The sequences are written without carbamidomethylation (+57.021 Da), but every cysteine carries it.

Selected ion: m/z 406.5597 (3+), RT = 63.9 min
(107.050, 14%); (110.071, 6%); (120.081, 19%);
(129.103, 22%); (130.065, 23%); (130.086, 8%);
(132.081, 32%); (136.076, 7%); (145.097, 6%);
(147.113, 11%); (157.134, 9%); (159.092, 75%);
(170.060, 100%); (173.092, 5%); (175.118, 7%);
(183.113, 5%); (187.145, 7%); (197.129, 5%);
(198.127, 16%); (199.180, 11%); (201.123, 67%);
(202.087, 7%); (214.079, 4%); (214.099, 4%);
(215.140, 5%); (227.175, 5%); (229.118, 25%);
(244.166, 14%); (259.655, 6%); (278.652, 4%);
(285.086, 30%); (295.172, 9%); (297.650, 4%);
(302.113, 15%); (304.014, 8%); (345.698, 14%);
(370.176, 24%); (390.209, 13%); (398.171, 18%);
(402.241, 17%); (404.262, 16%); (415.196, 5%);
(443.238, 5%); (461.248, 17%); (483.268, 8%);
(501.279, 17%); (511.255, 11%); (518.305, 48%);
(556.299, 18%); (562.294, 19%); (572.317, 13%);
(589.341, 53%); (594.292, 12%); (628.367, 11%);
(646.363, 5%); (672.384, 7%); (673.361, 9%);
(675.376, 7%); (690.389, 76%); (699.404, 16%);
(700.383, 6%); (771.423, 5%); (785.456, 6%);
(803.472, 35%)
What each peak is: y(1) +K at 147.113, y(3) +TR at 404.262, y(4) +N at 518.305, y(4)²⁺ at 259.655, y(5) +A at 589.341, y(5)²⁺ at 295.172, y(6) +T at 690.389, y(6)²⁺ at 345.698, y(7) +L at 803.472, y(7)²⁺ at 402.241, b(2) +WD at 302.113, b(3) +I at 415.196, y(1)-H2O at 129.103, y(1)-NH3 at 130.086, y(4)-NH3 at 501.279, y(5)-NH3 at 572.317, y(6)-H2O at 672.384, y(6)-NH3 at 673.361, y(7)-H2O at 785.456, int. ANTR at 443.238, W immonium at 159.092
Likeliest peptide: WDILTANTRK
Match probability: 99%
Alternative assignments: nothing close
Mods: none
Calculated mass: 1216.6564 Da
Mass error: +0.7 ppm
Explained intensity: 42%
Backbone bonds with an ion: 7 of 9
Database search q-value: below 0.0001
Source protein: Enoyl-[acyl-carrier-protein] reductase [NADH] (HCBAA847_2187, A0AAI8QHU7)
Organism: Helicobacter cinaedi
Residues the ladder does not order: W1-D2, T8-R9

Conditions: Organism of origin: Helicobacter cinaedi CCUG 18818 = ATCC BAA-847. Recorded for this sample: strain: ATCC BAA-847. The enzyme used for digestion was trypsin. These spectra were measured on Q Exactive HF.